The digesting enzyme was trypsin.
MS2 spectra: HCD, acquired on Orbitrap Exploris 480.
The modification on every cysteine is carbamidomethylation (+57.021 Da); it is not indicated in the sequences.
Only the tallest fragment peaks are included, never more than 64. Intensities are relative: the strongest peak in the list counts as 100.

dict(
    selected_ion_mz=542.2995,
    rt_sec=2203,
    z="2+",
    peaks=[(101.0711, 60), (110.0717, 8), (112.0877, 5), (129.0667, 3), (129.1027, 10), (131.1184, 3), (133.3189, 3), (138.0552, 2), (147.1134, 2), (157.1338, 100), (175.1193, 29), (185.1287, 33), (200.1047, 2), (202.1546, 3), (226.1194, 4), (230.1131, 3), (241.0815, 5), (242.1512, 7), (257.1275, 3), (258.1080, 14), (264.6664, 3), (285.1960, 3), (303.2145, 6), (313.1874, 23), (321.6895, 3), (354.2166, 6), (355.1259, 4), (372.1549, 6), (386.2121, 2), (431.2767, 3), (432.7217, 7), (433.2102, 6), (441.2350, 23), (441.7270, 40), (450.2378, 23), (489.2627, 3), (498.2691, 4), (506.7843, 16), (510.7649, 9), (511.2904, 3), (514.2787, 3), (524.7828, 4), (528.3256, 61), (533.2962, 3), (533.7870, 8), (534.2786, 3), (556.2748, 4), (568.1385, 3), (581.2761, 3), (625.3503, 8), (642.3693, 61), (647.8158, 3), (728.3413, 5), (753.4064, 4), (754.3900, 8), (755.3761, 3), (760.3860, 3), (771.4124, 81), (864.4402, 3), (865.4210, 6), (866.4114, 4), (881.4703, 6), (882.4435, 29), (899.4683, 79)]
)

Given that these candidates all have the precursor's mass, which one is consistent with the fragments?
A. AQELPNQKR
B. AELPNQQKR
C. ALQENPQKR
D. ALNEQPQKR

The answer is C, ALQENPQKR. Totals of matched b and y ions: 7 for A, 4 for B, 15 for C and 10 for D.

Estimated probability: 0.99
Annotation: 101.07 -> Q immonium | 112.09 -> R-NH3 immonium | 157.13 -> a2+ | 175.12 -> y1+ | 185.13 -> b2+ | 226.12 -> int. PQ | 230.11 -> int. QE-CO | 242.15 -> int. LQ | 258.11 -> int. QE | 264.67 -> y4++ | 285.20 -> a3+ | 303.21 -> y2+ | 313.19 -> b3+ | 321.69 -> y5++ | 354.22 -> int. PQK | 372.15 -> int. QEN | 386.21 -> y6++ | 431.28 -> y3+ | 441.24 -> y7-H2O++ | 441.73 -> y7-NH3++ | 450.24 -> y7++ | 498.27 -> y8-NH3++ | 506.78 -> y8++ | 528.33 -> y4+ | 533.30 -> precursor-H2O++ | 533.79 -> precursor-NH3++ | 556.27 -> b5+ | 642.37 -> y5+ | 753.41 -> y6-H2O+ | 754.39 -> y6-NH3+ | 771.41 -> y6+ | 882.44 -> y7-NH3+ | 899.47 -> y7+